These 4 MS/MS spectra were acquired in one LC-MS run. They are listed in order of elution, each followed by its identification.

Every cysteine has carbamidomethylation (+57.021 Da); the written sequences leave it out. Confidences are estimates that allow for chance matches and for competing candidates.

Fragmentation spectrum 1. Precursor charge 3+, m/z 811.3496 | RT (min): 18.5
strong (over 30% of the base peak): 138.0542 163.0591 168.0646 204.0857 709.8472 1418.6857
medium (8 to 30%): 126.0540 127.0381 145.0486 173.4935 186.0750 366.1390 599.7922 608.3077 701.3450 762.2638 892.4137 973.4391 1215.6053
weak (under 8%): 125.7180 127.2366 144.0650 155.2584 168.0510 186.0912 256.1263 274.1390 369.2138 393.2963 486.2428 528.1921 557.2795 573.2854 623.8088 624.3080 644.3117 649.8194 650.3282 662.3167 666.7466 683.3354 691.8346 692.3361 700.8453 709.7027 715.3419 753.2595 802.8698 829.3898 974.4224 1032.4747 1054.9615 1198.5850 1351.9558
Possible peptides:
1. TATIN(HexNAc2Hex5)ASASHSR 0.90
Marked peaks: 486.2428 [y4]; 557.2795 [y5]; 644.3117 [y6]; 715.3419 [y7]; 829.3898 [y8]; 274.1390 [b3]; 256.1263 [b3-H2O]; 369.2138 [b4-H2O]; 138.0542 [HexNAc fragment]; 144.0650 [HexNAc fragment]; 168.0646 [HexNAc-2H2O]; 186.0750 [HexNAc-H2O]; 204.0857 [HexNAc]; 366.1390 [HexHexNAc]; 528.1921 [Hex2HexNAc]; 608.3077 [Y0++]; 709.8472 [Y1++]; 892.4137 [Y3++]; 973.4391 [Y4++]; 1215.6053 [Y0]; 1418.6857 [Y1]

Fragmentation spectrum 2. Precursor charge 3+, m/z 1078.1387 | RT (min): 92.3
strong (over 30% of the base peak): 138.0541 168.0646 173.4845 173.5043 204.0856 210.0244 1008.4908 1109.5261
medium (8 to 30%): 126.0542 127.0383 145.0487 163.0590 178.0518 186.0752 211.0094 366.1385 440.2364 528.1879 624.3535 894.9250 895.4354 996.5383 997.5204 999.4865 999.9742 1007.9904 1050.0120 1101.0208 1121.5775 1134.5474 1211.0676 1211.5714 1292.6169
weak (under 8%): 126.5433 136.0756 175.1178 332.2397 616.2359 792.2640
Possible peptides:
1. SDLNPAN(HexNAc2Hex5)GSYPFQALHQR picked at isotope +1 0.90
Marked peaks: 175.1178 [y1]; 440.2364 [y3]; 624.3535 [y5]; 996.5383 [y8]; 138.0541 [HexNAc fragment]; 168.0646 [HexNAc-2H2O]; 186.0752 [HexNAc-H2O]; 204.0856 [HexNAc]; 366.1385 [HexHexNAc]; 528.1879 [Hex2HexNAc]; 1007.9904 [Y0++]; 1109.5261 [Y1++]; 1211.0676 [Y2++]; 136.0756 [Y immonium]; 1008.4908 [Y0++ 13C]; 1211.5714 [Y2++ 13C]

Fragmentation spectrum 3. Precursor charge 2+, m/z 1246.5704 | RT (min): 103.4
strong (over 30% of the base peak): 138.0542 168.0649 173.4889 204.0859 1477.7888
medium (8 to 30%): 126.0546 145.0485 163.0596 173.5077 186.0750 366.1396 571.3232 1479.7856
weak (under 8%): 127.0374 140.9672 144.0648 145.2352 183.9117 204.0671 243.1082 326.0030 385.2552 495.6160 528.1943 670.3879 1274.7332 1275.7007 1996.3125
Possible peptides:
1. LN(HexNAc2Hex5)YTLVGEPLR picked at isotope +1 0.90
Marked peaks: 385.2552 [y3]; 571.3232 [y5]; 670.3879 [y6]; 138.0542 [HexNAc fragment]; 144.0648 [HexNAc fragment]; 168.0649 [HexNAc-2H2O]; 186.0750 [HexNAc-H2O]; 204.0859 [HexNAc]; 366.1396 [HexHexNAc]; 528.1943 [Hex2HexNAc]; 1274.7332 [Y0]; 1477.7888 [Y1]

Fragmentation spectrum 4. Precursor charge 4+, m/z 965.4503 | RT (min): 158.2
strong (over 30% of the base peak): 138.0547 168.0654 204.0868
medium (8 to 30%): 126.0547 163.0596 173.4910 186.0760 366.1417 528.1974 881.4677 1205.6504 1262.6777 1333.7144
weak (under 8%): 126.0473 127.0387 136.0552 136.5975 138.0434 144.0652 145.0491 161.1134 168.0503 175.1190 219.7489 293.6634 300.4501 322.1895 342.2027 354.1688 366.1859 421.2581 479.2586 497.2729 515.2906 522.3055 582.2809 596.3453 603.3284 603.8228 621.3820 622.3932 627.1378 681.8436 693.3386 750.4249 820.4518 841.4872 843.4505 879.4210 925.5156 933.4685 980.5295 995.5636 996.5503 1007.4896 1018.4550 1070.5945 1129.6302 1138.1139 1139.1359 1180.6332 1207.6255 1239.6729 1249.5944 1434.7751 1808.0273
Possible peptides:
1. VSINTVN(HexNAc3Hex6)LTAGPQVMEVTVFR picked at isotope +2 0.90
Marked peaks: 175.1190 [y1]; 322.1895 [y2]; 421.2581 [y3]; 522.3055 [y4]; 621.3820 [y5]; 750.4249 [y6]; 881.4677 [y7]; 980.5295 [y8]; 1205.6504 [y10]; 603.3284 [y10++]; 1262.6777 [y11]; 1333.7144 [y12]; 515.2906 [b5]; 841.4872 [b8]; 1070.5945 [b11]; 497.2729 [b5-H2O]; 596.3453 [b6-H2O]; 925.5156 [b9-NH3]; 995.5636 [b10-H2O]; 996.5503 [b10-NH3]; 138.0547 [HexNAc fragment]; 144.0652 [HexNAc fragment]; 168.0654 [HexNAc-2H2O]; 186.0760 [HexNAc-H2O]; 204.0868 [HexNAc]; 366.1417 [HexHexNAc]; 528.1974 [Hex2HexNAc]; 1138.1139 [Y0++]; 1239.6729 [Y1++]

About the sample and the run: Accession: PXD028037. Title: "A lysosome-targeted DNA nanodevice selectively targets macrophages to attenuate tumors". The sample was prepared from Mus musculus. Enzyme: trypsin. Setup: Orbitrap Fusion Lumos, HCD.